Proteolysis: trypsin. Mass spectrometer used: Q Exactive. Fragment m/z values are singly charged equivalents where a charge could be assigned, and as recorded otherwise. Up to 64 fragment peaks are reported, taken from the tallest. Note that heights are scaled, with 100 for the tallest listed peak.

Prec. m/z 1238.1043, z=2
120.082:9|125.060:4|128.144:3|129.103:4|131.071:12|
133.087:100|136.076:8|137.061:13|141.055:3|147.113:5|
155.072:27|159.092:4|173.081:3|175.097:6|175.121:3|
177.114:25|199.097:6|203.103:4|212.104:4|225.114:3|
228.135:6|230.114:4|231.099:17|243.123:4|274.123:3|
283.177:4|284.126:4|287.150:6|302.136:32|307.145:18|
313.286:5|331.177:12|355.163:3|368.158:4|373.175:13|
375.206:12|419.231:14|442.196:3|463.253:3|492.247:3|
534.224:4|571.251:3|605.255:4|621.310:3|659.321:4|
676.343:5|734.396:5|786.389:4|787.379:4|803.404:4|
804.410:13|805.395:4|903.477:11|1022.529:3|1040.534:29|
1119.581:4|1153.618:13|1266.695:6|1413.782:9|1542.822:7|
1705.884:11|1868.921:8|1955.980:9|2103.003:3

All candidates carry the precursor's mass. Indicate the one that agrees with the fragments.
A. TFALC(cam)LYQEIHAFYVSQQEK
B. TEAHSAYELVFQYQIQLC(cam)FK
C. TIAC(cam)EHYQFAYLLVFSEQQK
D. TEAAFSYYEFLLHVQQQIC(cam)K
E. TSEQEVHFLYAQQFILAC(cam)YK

D; TEAAFSYYEFLLHVQQQIC(cam)K.

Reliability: 99%
Ion assignments:
* 147.113 = y1
* 307.145 = y2
* 676.343 = y5
* 804.410 = y6
* 903.477 = y7
* 1040.534 = y8
* 1153.618 = y9
* 1266.695 = y10
* 1413.782 = y11
* 1542.822 = y12
* 1705.884 = y13
* 1868.921 = y14
* 1955.980 = y15
* 231.099 = b2
* 302.136 = b3
* 373.175 = b4
* 129.103 = y1-H2O
* 659.321 = y5-NH3
* 787.379 = y6-NH3
* 284.126 = b3-H2O
* 355.163 = b4-H2O
* 203.103 = a2
* 228.135 = int VQ
* 274.123 = int IC(cam)
* 120.082 = immonium F
* 136.076 = immonium Y